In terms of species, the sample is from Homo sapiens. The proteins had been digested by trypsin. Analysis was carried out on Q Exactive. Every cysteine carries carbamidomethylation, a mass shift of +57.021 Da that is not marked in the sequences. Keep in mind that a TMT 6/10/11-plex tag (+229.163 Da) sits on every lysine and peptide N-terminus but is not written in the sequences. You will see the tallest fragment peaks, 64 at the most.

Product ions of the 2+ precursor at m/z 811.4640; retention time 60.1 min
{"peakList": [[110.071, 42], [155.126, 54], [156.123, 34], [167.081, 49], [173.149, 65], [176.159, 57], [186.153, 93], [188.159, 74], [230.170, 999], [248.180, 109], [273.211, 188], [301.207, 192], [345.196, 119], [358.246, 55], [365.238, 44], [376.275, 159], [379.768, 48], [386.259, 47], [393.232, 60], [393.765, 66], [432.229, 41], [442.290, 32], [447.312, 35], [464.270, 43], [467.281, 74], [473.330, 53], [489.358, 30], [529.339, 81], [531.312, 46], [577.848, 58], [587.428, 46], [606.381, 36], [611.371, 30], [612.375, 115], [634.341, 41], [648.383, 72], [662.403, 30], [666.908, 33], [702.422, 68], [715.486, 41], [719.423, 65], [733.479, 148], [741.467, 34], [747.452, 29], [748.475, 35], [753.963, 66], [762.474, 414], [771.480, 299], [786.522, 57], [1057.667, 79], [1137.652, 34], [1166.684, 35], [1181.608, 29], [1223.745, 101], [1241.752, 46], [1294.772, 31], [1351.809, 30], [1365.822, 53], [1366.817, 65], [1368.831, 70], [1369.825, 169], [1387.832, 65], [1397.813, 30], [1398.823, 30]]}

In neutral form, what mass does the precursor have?
1620.913 Da. Working: subtract the proton mass 1.00728 from the m/z, then multiply by 2.

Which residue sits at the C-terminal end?
Lysine (K).

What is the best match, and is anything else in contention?
APS[Phospho]PARPFLK
P(correct): 99%

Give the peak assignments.
376.275: y1, 489.358: y2, 733.479: y4, 1057.667: y7, 529.339: y7 2+, 301.207: b1, 1223.745: y9-H3PO4, 612.375: y9-H3PO4 2+, 467.281: b3-H3PO4, 273.211: a1, 762.474: precursor-H3PO4 2+, 230.170: cleaved tag

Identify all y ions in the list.
y1, y2, y4 and y7.

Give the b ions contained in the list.
b1.